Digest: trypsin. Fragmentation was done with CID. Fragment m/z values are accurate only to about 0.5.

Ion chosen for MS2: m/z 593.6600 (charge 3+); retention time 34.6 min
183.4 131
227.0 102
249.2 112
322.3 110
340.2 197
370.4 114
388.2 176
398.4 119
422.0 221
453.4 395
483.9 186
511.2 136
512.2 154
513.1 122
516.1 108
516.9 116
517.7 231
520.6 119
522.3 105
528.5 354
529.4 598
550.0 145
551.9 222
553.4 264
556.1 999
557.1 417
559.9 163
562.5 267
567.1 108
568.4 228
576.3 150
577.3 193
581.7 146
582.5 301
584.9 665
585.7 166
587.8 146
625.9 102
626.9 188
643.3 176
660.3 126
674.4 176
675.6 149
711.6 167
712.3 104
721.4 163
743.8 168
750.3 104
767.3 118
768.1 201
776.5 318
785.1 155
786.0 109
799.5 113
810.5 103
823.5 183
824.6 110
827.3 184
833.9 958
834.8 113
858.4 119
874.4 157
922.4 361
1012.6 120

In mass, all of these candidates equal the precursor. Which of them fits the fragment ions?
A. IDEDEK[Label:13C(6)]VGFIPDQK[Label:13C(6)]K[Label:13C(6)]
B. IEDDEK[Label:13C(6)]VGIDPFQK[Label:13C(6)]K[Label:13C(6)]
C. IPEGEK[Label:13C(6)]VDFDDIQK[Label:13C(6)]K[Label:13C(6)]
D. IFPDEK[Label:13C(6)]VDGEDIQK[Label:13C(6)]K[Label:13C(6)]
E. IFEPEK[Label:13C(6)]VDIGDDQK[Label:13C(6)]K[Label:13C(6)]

Select C (IPEGEK[Label:13C(6)]VDFDDIQK[Label:13C(6)]K[Label:13C(6)]). In terms of matched b and y ions, the counts are 6 for A, 5 for B, 13 for C, 8 for D and 3 for E.

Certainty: 0.95
Fragment annotation: 340.2 -> b3+, 453.4 -> y7++, 528.5 -> y4+, 556.1 -> y14+++, 587.8 -> precursor-H2O+++, 643.3 -> y5+ or b6-NH3+, 660.3 -> b6+, 785.1 -> y13++, 833.9 -> y14++, 874.4 -> b8+